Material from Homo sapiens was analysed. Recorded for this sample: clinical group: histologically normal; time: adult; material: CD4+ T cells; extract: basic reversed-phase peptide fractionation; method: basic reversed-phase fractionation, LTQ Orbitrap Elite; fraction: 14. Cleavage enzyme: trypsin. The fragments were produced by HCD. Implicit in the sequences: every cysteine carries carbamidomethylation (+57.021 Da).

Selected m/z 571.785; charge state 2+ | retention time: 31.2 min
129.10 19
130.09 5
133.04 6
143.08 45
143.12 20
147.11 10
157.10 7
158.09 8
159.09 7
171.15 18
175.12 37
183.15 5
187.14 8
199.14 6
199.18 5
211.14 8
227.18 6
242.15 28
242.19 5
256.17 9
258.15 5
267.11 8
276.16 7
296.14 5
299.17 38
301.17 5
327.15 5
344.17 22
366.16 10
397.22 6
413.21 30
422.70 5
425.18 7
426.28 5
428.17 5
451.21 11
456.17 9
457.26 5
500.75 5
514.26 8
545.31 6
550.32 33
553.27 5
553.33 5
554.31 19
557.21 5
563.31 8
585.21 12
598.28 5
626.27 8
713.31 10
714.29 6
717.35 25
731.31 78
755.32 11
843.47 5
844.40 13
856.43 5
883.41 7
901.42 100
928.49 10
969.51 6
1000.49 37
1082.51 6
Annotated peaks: y1-18 = 129.10, y1-17 = 130.09, C(cam) immonium = 133.04, b1 = 143.08, y1 = 147.11, internal VG = 157.10, b2 = 242.15, y2-18 = 258.15, internal HE = 267.11, y2 = 276.16, internal GTH = 296.14, b3 = 299.17, y6^2+ = 366.16, y3 = 413.21, y7^2+ = 422.70, internal GTHE = 425.18, y8^2+ = 451.21, internal CGTH = 456.17, y9^2+ = 500.75, y4 = 514.26, y5-18 = 553.27, y6-18 = 713.31, y6-17 = 714.29, y6 = 731.31, y7 = 844.40, y8-18 = 883.41, y8 = 901.42, y9 = 1000.49
Proposed peptide: [+43.0058]-VVGICGTHEK (99%)
Molecular formula: C47H79N15O16S | Calculated monoisotopic mass: 1141.5550 Da | Bond coverage: 8 of 9 | Protein match: Prostaglandin reductase 2 (PTGR2, Q8N8N7) | Observed mass: 1141.555 Da